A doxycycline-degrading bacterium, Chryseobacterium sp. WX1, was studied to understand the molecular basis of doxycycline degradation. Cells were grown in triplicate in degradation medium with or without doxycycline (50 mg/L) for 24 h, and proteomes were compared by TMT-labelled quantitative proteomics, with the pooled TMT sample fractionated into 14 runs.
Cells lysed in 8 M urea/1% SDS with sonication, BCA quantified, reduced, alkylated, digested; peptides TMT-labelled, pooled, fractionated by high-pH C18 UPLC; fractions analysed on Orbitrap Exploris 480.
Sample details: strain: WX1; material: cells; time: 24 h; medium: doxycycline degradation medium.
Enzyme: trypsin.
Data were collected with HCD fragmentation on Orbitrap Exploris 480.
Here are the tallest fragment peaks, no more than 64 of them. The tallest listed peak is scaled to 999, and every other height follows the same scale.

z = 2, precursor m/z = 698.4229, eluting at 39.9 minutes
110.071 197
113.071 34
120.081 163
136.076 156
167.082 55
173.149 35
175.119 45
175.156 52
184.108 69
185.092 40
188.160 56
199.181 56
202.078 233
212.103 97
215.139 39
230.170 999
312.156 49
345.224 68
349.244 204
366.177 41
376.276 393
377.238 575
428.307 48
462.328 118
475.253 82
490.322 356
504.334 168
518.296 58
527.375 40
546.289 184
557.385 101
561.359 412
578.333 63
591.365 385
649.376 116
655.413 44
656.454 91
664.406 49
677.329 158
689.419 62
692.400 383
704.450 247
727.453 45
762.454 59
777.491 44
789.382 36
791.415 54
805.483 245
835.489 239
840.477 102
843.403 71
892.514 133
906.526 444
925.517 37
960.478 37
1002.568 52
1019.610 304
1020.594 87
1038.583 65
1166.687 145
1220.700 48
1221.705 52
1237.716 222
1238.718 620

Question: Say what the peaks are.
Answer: 120.081 is Imm-F, 230.170 is intact tag, 349.244 is a1, 376.276 is y1, 377.238 is b1, 462.328 is a2, 490.322 is b2, 504.334 is y2, 561.359 is b3, 591.365 is y3, 664.406 is a4, 689.419 is parent-H2O++, 692.400 is b4, 704.450 is y4, 777.491 is a5, 805.483 is b5, 835.489 is y5, 892.514 is b6, 906.526 is y6, 1002.568 is b7-H2O, 1019.610 is y7

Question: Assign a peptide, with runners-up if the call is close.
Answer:
1) (tmt)-FIAMLSQK(tmt)	99%

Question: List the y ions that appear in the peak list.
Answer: y1, y2, y3, y4, y5, y6 and y7.

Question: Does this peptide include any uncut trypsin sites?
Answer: None.

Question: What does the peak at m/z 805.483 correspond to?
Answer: m/z 805.483: b5, the first 5 residues (FIAML), charge 1+.